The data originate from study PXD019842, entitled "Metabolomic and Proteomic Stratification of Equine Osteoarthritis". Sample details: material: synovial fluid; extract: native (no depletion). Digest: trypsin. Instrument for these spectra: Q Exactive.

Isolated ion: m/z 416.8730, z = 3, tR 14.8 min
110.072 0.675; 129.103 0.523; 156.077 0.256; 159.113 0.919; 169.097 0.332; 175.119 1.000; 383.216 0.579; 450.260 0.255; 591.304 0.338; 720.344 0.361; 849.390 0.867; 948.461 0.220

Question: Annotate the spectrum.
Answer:
175.119 → y1
591.304 → y4
720.344 → y5
849.390 → y6
948.461 → y7

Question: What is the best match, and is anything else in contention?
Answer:
1. VNSVEEC(cam)QKR - 99%

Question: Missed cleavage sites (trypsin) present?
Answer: Yes, 1: after K9.

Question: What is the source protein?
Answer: Kallikrein B1 (KLKB1, A0A5F5PM23), residues 491 to 500.

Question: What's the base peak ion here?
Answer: Assignment for m/z 175.119: y1, i.e. the last residue (R), charge 1+.

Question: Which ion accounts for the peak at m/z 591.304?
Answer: That peak, m/z 591.304, is y4: the last 4 residues (CQKR), charge 1+.